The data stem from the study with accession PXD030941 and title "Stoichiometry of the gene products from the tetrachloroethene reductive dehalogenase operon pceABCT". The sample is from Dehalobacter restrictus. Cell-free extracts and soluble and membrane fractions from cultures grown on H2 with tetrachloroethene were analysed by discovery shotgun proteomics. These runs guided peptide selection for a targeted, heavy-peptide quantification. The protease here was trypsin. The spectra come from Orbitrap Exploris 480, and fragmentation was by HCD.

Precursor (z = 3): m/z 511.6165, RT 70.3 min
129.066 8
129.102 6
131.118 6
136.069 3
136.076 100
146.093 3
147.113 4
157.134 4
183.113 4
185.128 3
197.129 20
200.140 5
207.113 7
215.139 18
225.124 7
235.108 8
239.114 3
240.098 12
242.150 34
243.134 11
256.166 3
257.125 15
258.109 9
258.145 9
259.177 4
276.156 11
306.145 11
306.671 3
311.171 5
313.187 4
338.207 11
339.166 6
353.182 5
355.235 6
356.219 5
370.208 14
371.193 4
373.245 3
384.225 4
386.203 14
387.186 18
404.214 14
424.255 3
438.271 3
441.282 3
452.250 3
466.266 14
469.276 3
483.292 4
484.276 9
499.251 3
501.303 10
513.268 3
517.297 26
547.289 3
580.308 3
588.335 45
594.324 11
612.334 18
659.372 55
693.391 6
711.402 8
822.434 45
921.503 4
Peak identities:
147.113: y1 +K
276.156: y2 +E
404.214: y3 +Q
517.297: y4 +L
588.335: y5 +A
659.372: y6 +A
822.434: y7 +Y
921.503: y8 +V
243.134: b2 +EI
356.219: b3 +L
484.276: b4 +Q
612.334: b5 +Q
711.402: b6 +V
129.102: y1-H2O
258.145: y2-H2O
386.203: y3-H2O
387.186: y3-NH3
452.250: y8-H2O++
580.308: y10-H2O++
225.124: b2-H2O
338.207: b3-H2O
466.266: b4-H2O
594.324: b5-H2O
693.391: b6-H2O
215.139: a2
157.134: internal AL-CO
185.128: internal AL
207.113: internal YA-CO
235.108: internal YA
240.098: internal QE-H2O
242.150: internal LQ
256.166: internal AAL
257.125: internal QQ
258.109: internal QE
306.145: internal YAA
313.187: internal ALQ
353.182: internal LQE-H2O
355.235: internal ILQ
370.208: internal LQQ
371.193: internal LQE
384.225: internal AALQ
469.276: internal LQQV
483.292: internal ILQQ
136.076: Imm-Y
What it could be:
#1 EILQQVYAALQEK | 0.99
Modifications: none | Monoisotopic mass: 1531.8246 Da | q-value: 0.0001 | Protein match: UPF0297 protein GQ588_06675 (GQ588_06675, A0A857DIP1) | Order taken from the database: E1-I2